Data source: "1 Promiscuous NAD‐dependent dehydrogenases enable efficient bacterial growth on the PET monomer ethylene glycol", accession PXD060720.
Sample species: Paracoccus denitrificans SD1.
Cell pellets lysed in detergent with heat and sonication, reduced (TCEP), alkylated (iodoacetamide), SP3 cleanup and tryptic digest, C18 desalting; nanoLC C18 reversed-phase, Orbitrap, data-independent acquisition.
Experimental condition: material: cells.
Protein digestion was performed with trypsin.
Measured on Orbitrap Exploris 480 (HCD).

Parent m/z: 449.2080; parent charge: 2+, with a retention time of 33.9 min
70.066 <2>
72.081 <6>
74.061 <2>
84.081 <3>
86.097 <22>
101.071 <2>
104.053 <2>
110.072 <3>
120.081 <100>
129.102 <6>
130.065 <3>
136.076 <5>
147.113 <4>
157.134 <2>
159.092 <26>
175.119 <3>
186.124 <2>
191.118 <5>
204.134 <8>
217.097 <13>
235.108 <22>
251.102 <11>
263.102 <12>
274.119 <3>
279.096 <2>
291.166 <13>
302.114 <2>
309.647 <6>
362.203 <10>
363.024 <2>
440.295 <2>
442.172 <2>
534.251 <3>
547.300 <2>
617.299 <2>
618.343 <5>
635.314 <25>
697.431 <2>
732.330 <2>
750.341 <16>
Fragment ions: 147.113 = y1; 204.134 = y2; 291.166 = y3; 362.203 = y4; 635.314 = y6; 750.341 = y7; 263.102 = b2; 129.102 = y1-H2O; 186.124 = y2-H2O; 617.299 = y6-H2O; 309.647 = y6-NH3^2+; 732.330 = y7-H2O; 235.108 = a2; 274.119 = internal WS; 302.114 = internal DW; 84.081 = imm K-NH3; 120.081 = imm F; 159.092 = imm W
Proposed peptides:
* FDWSASGK (secure)
PTMs: none | Elemental formula: C41H56N10O13 | Calculated mass: 896.4028 Da | Mass error: -1.5 ppm | Matched intensity: 73% | Cleavages seen: 6 of 7 | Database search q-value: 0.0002 | Order not fixed by the main ion series: W3-S4